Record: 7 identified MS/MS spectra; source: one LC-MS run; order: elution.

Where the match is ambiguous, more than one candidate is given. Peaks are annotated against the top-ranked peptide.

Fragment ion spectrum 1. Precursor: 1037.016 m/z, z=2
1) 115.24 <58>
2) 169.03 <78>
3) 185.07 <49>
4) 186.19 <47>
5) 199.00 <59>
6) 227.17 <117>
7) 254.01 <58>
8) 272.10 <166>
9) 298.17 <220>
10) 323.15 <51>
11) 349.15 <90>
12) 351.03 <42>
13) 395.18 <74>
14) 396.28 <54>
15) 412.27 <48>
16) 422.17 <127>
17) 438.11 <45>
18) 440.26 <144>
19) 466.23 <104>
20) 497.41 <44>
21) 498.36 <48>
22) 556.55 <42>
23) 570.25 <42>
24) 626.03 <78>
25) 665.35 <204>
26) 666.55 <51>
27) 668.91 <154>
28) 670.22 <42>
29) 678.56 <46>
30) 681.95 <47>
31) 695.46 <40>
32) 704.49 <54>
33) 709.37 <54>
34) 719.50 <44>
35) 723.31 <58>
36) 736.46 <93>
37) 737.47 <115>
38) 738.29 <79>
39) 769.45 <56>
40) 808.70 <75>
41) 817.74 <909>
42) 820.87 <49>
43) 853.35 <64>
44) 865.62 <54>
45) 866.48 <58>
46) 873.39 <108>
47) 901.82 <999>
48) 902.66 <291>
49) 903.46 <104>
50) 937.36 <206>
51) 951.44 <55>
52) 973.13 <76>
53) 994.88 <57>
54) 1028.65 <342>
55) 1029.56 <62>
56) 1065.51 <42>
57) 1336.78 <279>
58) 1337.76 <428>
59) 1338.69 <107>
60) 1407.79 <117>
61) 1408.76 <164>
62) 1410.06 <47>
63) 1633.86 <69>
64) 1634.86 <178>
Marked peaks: b3 or y2 = 272.10, b4-H2O = 351.03, a5 = 412.27, b5-H2O = 422.17, b5 = 440.26, y4 = 497.41, y6 = 665.35, y13++ = 668.91, y14++ = 704.49, a8 = 709.37, y7 = 736.46, b8 = 737.47, y16++ = 817.74, y8 = 865.62, y18++ or b19++ = 901.82, y19++ = 937.36, y10 = 1065.51, y13 = 1336.78, b14 = 1337.76, b14 13C = 1338.69, y14 = 1407.79, b15 = 1408.76, y16 = 1633.86
Putative peptide: EAAPAPEAPSSAEEAPAPKPR
How sure: 0.99
PTMs: none | Bond coverage: 9 of 20 | Organism: Methylorubrum extorquens | Residues the ladder does not order: E1-A2, A3-A5, P6-E7, P9-S11, A12-E13, P16-A17, P18-R21

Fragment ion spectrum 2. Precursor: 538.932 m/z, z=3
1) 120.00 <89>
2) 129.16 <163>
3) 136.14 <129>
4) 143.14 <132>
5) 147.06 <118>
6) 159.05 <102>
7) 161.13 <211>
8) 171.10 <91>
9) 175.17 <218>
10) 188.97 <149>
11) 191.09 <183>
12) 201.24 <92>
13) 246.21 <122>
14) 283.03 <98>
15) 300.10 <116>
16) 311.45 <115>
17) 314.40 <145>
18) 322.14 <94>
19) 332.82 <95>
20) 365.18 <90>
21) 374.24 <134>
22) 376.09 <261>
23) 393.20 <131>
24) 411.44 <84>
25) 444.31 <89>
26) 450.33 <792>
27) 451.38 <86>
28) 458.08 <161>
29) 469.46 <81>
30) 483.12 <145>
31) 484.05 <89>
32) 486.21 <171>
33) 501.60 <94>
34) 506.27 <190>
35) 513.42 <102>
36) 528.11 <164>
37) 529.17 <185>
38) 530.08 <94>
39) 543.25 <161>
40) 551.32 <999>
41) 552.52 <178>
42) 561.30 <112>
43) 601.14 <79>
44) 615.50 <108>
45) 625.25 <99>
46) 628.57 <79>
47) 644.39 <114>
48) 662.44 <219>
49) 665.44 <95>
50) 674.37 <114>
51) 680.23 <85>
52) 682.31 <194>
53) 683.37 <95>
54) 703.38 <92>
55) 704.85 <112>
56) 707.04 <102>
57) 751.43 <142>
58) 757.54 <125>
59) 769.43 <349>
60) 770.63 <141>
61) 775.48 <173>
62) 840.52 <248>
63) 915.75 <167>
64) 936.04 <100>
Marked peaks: imm. F = 120.00, a2 = 161.13, b2-H2O = 171.10, y1 = 175.17, y2 = 246.21, y3 = 393.20, y4 = 450.33, y4 13C = 451.38, y10++ = 528.11, b5-H2O = 543.25, y5 = 551.32, y5 13C = 552.52, b5 = 561.30, b6-H2O = 644.39, b6 = 662.44, y6 = 682.31, y6 13C = 683.37, y14++ = 757.54, y7 = 769.43, y7 13C = 770.63, b7 = 775.48, y8 = 840.52
Putative peptide: TSEDKTIASMTGFAR
How sure: 0.99
PTMs: none | Bond coverage: 11 of 14 | Organism: Methylorubrum extorquens | Residues the ladder does not order: S2-K5

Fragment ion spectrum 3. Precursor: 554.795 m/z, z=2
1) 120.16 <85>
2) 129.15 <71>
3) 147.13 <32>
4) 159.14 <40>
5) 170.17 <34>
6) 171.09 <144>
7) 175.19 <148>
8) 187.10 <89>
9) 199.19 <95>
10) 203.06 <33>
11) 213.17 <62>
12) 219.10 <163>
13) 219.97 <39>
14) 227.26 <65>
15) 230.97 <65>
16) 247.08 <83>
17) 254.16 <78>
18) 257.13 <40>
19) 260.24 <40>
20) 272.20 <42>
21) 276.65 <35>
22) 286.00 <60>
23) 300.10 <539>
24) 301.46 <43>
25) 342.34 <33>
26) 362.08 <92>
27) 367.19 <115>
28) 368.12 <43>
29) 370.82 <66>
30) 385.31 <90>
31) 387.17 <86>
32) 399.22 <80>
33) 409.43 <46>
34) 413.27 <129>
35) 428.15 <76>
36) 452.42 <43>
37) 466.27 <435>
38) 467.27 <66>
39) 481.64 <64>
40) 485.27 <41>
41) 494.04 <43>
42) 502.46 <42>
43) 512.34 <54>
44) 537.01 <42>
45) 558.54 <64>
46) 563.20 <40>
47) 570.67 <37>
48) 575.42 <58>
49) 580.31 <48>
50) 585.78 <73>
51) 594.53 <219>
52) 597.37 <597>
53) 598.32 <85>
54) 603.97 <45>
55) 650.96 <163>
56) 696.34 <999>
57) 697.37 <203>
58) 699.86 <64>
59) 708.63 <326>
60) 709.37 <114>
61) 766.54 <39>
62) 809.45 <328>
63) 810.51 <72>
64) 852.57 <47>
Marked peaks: a2 = 159.14, y1 = 175.19, b2 = 187.10, a3 = 272.20, b3 = 300.10, a4 = 385.31, b4 = 413.27, y4 = 466.27, y4 13C = 467.27, b5 = 512.34, y5-NH3 = 580.31, y5 = 597.37, y5 13C = 598.32, y6 = 696.34, y6 13C = 697.37, y7 = 809.45, y7 13C = 810.51
Putative peptide: ADLIVMGAYR
How sure: 0.90
Next best: ADLLVMGAYR (confidence 0.10)
The sequence fits with Ile and with Leu.
PTMs: none | Bond coverage: 6 of 9 | Residues the ladder does not order: A1-D2, G7-Y9

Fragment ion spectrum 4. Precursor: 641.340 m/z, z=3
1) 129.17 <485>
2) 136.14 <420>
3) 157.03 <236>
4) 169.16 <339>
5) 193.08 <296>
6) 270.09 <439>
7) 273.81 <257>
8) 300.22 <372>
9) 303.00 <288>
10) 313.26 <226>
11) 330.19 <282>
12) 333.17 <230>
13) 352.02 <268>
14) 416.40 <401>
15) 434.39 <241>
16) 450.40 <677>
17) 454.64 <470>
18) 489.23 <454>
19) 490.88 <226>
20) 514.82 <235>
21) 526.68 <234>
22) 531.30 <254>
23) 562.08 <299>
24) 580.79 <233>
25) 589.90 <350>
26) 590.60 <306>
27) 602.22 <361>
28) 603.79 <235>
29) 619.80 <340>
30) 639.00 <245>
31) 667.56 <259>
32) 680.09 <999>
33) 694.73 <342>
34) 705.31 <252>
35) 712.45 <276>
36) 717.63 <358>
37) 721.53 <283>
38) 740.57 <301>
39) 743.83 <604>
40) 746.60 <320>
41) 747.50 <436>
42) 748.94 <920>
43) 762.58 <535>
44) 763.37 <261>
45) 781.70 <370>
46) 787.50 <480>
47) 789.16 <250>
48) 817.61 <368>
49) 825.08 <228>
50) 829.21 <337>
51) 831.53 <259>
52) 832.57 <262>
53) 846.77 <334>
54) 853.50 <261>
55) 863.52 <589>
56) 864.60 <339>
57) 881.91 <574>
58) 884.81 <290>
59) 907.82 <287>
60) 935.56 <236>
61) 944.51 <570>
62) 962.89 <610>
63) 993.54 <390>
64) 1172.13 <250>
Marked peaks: y1-H2O = 129.17, y2 = 333.17, b4 or b7++ = 416.40, y3 = 434.39, b10++ = 580.79, b5 = 602.22, y6 = 705.31, y7 = 762.58, b7 = 831.53, y8 = 863.52, y8 13C = 864.60
Putative peptide: SKISWTQVETGSAITWK
How sure: 0.99
PTMs: none | Bond coverage: 7 of 16 | Residues the ladder does not order: S1-W5, T6-Q7, V8-E9, S12-I14, W16-K17

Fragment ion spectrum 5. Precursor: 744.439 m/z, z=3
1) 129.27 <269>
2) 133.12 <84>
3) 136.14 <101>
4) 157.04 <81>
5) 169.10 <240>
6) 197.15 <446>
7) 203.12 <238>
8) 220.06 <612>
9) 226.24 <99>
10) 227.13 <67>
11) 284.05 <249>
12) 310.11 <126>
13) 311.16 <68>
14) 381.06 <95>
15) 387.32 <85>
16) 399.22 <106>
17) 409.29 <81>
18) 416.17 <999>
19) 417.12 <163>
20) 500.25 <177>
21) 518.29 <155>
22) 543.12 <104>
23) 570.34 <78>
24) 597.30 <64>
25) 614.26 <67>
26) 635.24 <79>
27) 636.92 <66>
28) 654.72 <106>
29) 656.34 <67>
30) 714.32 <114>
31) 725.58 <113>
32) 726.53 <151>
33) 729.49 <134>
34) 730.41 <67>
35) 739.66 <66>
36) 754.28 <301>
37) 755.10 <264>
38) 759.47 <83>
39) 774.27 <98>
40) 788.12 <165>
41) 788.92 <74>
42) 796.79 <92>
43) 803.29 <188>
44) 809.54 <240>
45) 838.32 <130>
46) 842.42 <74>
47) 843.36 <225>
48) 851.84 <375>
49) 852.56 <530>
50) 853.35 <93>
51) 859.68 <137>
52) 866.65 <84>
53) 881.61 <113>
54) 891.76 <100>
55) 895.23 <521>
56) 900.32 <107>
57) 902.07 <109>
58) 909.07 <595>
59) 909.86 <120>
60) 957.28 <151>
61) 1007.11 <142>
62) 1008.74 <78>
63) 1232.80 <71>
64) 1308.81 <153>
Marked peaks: y1 = 133.12, y2-NH3 = 203.12, y2 = 220.06, y4-NH3 = 399.22, y4 = 416.17, y4 13C = 417.12, y7 = 725.58, b14++ = 754.28, b16++ = 851.84, y9 = 881.61, y17-H2O++ = 895.23, b18++ = 957.28
Putative peptide: AKPKIEAILKEEGVPVLPVSN
How sure: 0.90
PTMs: none | Bond coverage: 7 of 20 | Residues the ladder does not order: A1-E12, G13-V14, P15-V16

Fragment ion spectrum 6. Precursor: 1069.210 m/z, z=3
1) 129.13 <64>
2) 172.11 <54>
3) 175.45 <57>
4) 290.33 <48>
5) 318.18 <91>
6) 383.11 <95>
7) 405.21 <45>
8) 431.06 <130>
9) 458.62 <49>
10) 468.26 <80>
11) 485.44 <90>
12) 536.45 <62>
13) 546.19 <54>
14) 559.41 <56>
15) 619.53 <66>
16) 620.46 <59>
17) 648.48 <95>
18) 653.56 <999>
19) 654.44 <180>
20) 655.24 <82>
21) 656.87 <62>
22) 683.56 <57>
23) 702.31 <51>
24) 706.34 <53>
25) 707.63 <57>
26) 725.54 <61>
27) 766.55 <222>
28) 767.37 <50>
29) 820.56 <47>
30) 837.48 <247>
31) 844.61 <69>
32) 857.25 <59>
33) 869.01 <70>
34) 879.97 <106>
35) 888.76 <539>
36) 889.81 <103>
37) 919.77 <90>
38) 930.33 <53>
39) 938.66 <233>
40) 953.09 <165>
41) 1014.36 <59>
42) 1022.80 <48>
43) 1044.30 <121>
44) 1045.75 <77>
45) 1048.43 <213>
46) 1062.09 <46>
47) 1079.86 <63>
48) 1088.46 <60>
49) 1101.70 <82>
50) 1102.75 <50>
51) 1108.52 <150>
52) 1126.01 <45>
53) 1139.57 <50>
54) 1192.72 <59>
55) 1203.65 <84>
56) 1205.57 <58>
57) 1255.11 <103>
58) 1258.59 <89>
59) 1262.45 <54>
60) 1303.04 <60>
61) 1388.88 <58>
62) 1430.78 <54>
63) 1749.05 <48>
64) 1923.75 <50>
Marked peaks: y1 = 175.45, b4-H2O = 383.11, y5-NH3 = 468.26, y5 = 485.44, y7 = 653.56, y7 13C = 654.44, b7-H2O = 725.54, y8 = 766.55, y8 13C = 767.37, y9-NH3 = 820.56, y9 = 837.48, y19++ = 888.76, y10 or b19++ = 938.66, y20++ = 953.09, b22-H2O++ = 1044.30, b10 = 1048.43, y23++ = 1079.86, y11 = 1101.70, y11 13C = 1102.75, b14 = 1430.78
Putative peptide: EAAELKTFGTPGVEPGYAGAGTYTALPAPAAAR
How sure: 0.90
PTMs: none | Bond coverage: 9 of 32 | Organism: Methylorubrum extorquens | Residues the ladder does not order: E1-T10, P11-V13, P15-T22, Y23-T24, P27-A28, P29-A32

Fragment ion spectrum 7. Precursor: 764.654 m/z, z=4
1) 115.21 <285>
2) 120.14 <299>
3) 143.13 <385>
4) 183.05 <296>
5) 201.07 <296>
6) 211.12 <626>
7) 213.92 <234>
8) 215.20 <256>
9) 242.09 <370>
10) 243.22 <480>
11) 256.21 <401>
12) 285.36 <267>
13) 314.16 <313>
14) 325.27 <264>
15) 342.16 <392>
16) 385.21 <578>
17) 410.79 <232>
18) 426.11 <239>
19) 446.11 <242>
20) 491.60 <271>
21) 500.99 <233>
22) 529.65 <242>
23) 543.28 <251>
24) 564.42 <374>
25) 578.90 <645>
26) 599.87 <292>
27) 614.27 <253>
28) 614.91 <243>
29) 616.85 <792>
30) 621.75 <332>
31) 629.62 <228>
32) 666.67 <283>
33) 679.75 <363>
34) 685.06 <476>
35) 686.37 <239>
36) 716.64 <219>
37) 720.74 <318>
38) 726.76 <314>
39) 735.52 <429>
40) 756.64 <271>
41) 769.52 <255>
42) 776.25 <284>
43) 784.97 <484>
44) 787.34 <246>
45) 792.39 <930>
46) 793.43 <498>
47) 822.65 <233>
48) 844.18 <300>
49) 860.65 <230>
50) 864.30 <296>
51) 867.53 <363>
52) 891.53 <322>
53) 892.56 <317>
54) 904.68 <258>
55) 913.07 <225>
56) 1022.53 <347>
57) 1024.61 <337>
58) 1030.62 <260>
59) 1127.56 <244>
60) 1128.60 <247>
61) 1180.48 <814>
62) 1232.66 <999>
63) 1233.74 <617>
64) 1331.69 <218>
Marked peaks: a2 = 115.21, b2 = 143.13, b3 = 256.21, b4 = 385.21, y11++ = 616.85, y12++ = 666.67, y6 = 735.52, y21+++ = 787.34, y7 = 792.39, y7 13C = 793.43, y23+++ = 844.18, y24+++ = 867.53, y8 = 891.53, y9 = 1022.53, y21++ = 1180.48, y11 = 1232.66, y11 13C = 1233.74, y12 = 1331.69
Putative peptide: AALEAAGLPVLHTETHIVPLMVGDAELC[Carbamidomethyl]K
How sure: 0.90
PTMs: carbamidomethylation on C28 | Bond coverage: 12 of 28 | Residues the ladder does not order: G7-L8, P9-I17, P19-L20, D24-K29

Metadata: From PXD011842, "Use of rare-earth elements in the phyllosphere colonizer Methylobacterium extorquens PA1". Sample organism: Methylorubrum extorquens PA1. Recorded for this sample: strain: PA1; material: bacterial cells. Proteins were cut into peptides with trypsin. Instrument: Orbitrap Fusion (fragmentation by HCD). MS2 resolution: low (0.5 m/z tolerance).